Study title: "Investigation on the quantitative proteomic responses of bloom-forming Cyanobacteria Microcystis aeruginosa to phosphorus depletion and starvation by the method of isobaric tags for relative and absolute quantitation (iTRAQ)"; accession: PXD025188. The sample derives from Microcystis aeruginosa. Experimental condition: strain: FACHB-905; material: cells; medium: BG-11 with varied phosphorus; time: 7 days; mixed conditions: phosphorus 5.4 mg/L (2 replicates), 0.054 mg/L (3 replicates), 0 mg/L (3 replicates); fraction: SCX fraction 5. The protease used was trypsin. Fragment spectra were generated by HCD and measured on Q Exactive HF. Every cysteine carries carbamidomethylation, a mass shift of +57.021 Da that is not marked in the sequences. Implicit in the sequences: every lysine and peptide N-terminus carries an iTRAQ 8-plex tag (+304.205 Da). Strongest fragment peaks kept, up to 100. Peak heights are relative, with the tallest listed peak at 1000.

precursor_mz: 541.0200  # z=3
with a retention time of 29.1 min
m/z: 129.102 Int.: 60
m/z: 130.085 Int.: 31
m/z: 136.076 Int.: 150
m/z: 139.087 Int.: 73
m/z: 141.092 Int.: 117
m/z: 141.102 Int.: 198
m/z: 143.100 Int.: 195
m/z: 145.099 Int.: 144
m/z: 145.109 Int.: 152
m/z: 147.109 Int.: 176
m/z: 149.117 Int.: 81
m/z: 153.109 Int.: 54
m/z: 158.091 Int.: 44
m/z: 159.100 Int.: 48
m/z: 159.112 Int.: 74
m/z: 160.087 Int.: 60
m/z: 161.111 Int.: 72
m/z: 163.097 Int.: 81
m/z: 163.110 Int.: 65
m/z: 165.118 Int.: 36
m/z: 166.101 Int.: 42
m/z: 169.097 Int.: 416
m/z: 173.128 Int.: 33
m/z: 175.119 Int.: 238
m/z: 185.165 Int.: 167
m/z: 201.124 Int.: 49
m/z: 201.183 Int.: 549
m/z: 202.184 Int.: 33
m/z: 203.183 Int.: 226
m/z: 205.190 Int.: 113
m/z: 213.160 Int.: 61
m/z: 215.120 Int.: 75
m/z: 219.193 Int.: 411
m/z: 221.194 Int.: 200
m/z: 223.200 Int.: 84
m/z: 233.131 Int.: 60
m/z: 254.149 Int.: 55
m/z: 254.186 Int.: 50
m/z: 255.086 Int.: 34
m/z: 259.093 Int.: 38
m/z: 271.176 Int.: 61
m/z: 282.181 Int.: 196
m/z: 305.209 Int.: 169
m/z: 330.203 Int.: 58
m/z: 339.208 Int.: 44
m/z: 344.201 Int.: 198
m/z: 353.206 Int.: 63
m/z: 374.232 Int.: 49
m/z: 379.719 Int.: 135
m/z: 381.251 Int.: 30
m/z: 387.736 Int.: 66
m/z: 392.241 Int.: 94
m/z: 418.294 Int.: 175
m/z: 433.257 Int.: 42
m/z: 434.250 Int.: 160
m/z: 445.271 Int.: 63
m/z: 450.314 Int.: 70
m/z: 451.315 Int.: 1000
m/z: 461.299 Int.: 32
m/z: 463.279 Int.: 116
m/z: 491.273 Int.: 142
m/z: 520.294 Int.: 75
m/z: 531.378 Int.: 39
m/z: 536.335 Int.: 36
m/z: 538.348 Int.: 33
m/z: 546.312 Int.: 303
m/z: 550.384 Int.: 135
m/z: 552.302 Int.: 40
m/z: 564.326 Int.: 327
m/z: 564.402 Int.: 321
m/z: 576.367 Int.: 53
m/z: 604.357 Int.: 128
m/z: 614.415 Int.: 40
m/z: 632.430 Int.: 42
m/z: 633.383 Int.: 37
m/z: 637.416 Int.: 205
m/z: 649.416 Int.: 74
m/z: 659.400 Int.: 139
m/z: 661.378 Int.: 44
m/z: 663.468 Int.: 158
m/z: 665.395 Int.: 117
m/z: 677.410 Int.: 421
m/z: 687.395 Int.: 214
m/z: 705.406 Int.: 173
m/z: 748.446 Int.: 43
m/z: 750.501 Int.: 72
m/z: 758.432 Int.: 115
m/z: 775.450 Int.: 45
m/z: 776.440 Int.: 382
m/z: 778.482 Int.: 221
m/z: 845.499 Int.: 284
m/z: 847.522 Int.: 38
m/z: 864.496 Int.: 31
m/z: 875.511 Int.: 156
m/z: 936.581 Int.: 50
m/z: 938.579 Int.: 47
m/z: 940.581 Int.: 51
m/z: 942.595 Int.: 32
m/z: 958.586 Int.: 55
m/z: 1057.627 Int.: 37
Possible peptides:
* SATIPAIVIK (99%)
Calculated monoisotopic mass: 1620.0436 Da; Intensity explained: 30%; Bonds covered: 8 of 9; Protein: SWIM-type domain-containing protein (MAE_03380, B0JMZ6); Organism: Microcystis aeruginosa; Neutral mass: 1620.038 Da
Ions assigned:
| m/z | ion |
|---|---|
| 282.181 | int. IPA |
| 305.209 | cleaved tag |
| 392.241 | b1 |
| 445.271 | b2-H2O |
| 451.315 | y1 |
| 463.279 | b2 |
| 536.335 | a3 |
| 546.312 | b3-H2O |
| 564.326 | b3 |
| 564.402 | y2 |
| 649.416 | a4 |
| 659.400 | b4-H2O |
| 663.468 | y3 |
| 677.410 | b4 |
| 845.499 | b6 |
| 940.581 | b7-H2O |
| 958.586 | b7 |